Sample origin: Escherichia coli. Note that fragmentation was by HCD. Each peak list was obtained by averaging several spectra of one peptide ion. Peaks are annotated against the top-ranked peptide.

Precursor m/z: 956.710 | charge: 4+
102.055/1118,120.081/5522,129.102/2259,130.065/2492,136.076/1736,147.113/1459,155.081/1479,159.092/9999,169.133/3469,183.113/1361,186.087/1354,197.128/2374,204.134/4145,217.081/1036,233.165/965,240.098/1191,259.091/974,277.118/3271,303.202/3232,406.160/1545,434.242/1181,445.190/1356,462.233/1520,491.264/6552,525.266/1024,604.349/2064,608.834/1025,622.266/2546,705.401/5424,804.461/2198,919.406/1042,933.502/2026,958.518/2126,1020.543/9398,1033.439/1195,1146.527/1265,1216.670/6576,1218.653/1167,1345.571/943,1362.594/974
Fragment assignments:
102.055,immonium E
120.081,immonium F
129.102,y1-18
147.113,y1
159.092,immonium W
169.133,int PV-28
186.087,int AN
197.128,int PV
204.134,y2
217.081,int SE
259.091,int EE
277.118,int FE
303.202,y3
406.160,int FEE
434.242,y4
462.233,b4
491.264,y5
525.266,int PEANL
604.349,y6
608.834,y12(2+)
622.266,b5
705.401,y7
804.461,y8
919.406,b8
933.502,y9
1020.543,y10
1033.439,b9
1146.527,b10
1216.670,y12
1345.571,b12-17
1362.594,b12
Candidates:
1. FSLNC[Carbamidomethyl]PEANLSEWEQVIFEEANPVSEVTIGMVGK (99%)
Molecular formula: C169H259N41O56S2; Calculated monoisotopic mass: 3822.8121 Da; Matched intensity: 86%; Protein: CTP synthase (pyrG, P0A7E5); Organism: Escherichia coli; Order taken from the database: F1-N4, P6-A8, S11-E12, W13-N22, P23-V24